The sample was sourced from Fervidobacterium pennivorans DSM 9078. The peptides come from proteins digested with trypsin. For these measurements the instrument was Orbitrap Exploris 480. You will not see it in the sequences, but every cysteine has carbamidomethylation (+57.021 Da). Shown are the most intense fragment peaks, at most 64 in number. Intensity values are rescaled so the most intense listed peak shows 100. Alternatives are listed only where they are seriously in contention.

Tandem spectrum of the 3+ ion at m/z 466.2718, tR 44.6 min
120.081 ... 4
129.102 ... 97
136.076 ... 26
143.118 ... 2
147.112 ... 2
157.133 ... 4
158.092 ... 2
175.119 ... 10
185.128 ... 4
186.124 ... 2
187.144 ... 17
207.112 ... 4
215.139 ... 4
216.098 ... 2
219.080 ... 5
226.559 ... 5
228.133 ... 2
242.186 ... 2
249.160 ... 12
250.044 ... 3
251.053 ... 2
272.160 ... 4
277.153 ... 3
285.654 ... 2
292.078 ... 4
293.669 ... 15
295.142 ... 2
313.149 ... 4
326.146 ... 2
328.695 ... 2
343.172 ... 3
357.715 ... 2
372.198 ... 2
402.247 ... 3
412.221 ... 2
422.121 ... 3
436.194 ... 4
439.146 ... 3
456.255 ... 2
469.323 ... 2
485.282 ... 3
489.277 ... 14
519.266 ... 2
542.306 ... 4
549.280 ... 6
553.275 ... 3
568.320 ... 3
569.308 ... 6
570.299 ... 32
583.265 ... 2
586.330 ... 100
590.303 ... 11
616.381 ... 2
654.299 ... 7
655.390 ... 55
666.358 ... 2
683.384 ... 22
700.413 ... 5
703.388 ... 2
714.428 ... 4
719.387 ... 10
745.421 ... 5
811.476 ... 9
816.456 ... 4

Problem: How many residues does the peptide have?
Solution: 12 residues.

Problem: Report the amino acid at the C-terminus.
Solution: Arginine, written R.

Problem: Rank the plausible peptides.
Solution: ADRLNIKPSQVR (99%)

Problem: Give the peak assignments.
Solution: 175.119: y1 | 402.247: y3 | 489.277: y4 | 586.330: y5 | 293.669: y5^2 | 714.428: y6 | 357.715: y6^2 | 343.172: b3 | 456.255: b4 | 570.299: b5 | 285.654: b5^2 | 683.384: b6 | 811.476: b7 | 158.092: y1-17 | 568.320: y5-18 | 569.308: y5-17 | 326.146: b3-17 | 553.275: b5-17 | 666.358: b6-17 | 542.306: a5 | 655.390: a6 | 216.098: int SQ | 228.133: int LN | 242.186: int IK | 295.142: int PSQ-18 | 313.149: int PSQ | 412.221: int PSQV

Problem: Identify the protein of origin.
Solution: Redox-sensing transcriptional repressor Rex (rex, H9UBS4), residues 35 to 46.

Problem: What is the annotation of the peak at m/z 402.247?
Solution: The peak at m/z 402.247 is assigned to y3, which represents the last 3 residues (QVR), charge 1+.